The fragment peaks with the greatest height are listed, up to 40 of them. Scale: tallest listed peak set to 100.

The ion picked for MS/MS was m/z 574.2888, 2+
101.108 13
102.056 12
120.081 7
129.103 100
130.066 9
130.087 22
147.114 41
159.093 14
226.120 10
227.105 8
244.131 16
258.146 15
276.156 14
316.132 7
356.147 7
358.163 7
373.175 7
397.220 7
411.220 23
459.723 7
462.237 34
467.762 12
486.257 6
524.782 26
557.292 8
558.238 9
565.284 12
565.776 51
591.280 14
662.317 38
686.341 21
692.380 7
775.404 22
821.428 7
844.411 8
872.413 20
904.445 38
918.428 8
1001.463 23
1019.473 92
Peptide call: KDELAEWEK [99%]
Mass error: +6.4 ppm
Matched intensity: 84%
Backbone bonds with an ion: 8 of 8
From protein: NAD(P)H-flavin reductase (SAMN02745219_00969, A0A1M6DM10)
Protein positions: 161-169
Observed mass: 1146.563 Da
Peptide ends: one end was not made by the enzyme
Order not shown by the fragments: none
Fragment matches: 101.108 [a1], 102.056 [immonium E], 129.103 [y1-H2O], 130.087 [y1-NH3], 147.114 [y1], 159.093 [immonium W], 226.120 [b2-H2O], 227.105 [b2-NH3], 244.131 [b2], 258.146 [y2-H2O], 276.156 [y2], 316.132 [int. EW], 356.147 [b3-NH3], 358.163 [int. DEL], 373.175 [b3], 462.237 [y3], 486.257 [b4], 557.292 [b5], 565.284 [parent-H2O++], 565.776 [parent-NH3++], 591.280 [y4], 662.317 [y5], 686.341 [b6], 775.404 [y6], 872.413 [b7], 904.445 [y7], 1001.463 [b8], 1019.473 [y8]

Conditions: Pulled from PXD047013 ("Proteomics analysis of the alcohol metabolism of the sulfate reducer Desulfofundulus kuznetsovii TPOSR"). Derived from Desulfofundulus sp. TPOSR. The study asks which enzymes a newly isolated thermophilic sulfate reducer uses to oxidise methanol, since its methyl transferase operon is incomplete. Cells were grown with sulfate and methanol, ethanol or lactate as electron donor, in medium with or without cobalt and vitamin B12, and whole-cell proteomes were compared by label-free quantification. Recorded for this sample: strain: TPOSR (DSM 110707); genome: GCF_011393055.1; material: cells; treatment: methanol (20 mM) as electron donor; time: mid-exponential phase. The sample was digested using trypsin. Mass spectrometer Orbitrap Exploris 480, fragmentation HCD.